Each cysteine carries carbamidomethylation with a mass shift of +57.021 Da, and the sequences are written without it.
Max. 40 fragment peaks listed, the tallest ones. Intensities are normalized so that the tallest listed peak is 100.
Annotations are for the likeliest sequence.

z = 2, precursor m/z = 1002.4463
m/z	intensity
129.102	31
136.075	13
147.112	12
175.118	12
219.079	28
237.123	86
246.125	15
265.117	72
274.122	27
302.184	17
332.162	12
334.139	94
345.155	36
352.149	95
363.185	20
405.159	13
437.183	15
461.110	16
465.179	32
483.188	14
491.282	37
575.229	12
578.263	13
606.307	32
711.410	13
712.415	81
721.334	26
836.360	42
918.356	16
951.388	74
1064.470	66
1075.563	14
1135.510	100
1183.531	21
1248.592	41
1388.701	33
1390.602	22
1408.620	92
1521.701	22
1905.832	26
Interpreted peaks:
mz,ion
147.112,y1
363.185,y3
491.282,y4
606.307,y5
721.334,y6
836.360,y7
951.388,y8
1064.470,y9
1135.510,y10
1248.592,y11
1408.620,y12
1521.701,y13
265.117,b2
352.149,b3
483.188,b4
129.102,y1-H2O
1390.602,y12-H2O
334.139,b3-H2O
465.179,b4-H2O
578.263,b5-H2O
237.123,a2
219.079,internal SM
246.125,internal IC-CO
274.122,internal IC
332.162,internal SMI
345.155,internal CLA
405.159,internal MIC
461.110,internal DDDD
136.075,Imm-Y
Rank 1: TYSMICLAIDDDDKTDK - very strong
Theoretical neutral mass: 2002.8864 Da | Mass error: -4.1 ppm | Cleavages seen: 14 of 16 | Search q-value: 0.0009 | Measured neutral mass: 2002.878 Da | Residues the ladder does not order: T1-Y2, T15-D16

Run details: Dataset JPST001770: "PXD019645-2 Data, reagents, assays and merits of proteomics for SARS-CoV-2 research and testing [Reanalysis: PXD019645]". The peptides result from digestion with trypsin. Mass spectrometer used: Orbitrap Fusion Lumos.